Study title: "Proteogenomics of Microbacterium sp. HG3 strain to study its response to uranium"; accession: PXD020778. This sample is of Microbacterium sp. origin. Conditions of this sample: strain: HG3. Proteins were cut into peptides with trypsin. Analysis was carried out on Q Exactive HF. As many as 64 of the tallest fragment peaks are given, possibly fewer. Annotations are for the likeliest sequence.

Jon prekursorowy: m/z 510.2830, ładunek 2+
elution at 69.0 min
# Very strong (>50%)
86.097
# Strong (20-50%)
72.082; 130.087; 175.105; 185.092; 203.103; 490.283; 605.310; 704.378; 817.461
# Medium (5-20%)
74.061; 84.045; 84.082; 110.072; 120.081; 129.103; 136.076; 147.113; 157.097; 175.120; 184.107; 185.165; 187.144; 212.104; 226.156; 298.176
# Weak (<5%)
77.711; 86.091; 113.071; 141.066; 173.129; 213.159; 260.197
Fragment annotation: 175.120 y1+ | 490.283 y4+ | 605.310 y5+ | 704.378 y6+ | 817.461 y7+ | 203.103 b2+ | 185.092 b2-H2O+ | 298.176 b3-H2O+ | 74.061 a1+ | 185.165 internal LV-CO | 213.159 internal LV | 72.082 imm(V) | 86.097 imm(L/I)
Match: TTLVDAMLR
Conf.: almost certain
Mods: none | Chemical formula: C43H78N12O14S | Calculated monoisotopic mass: 1018.5481 Da | Mass error: +3.3 ppm | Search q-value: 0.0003 | Measured neutral mass: 1018.551 Da